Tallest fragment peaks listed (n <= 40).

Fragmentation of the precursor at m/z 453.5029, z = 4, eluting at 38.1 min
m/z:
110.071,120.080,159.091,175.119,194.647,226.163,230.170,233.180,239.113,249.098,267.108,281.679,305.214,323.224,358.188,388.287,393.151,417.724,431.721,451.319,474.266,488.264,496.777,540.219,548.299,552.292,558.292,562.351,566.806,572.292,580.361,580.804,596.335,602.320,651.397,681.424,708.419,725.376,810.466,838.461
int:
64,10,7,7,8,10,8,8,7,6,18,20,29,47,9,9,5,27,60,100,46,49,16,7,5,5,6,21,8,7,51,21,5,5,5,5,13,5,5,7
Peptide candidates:
1. [+304.2071]-HEGSFIQGAEK[+304.2071] - 0.99
Precursor error: -2.5 ppm; Share of listed intensity explained: 63%; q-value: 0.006; Precursor neutral mass: 1809.982 Da; Residues the ladder does not order: H1-S4
Annotation:
110.071,H immonium
120.080,F immonium
226.163,y1 2+
281.679,y2-H2O 2+
305.214,tag ion
358.188,b4 2+
431.721,b5 2+
451.319,y1
488.264,b6 2+
552.292,b7 2+
562.351,y2-H2O
572.292,b8-NH3 2+
580.361,y2
580.804,b8 2+
651.397,y3
708.419,y4

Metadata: The sample was prepared from Homo sapiens. Protease used: trypsin. Setup: Orbitrap Exploris 480, HCD.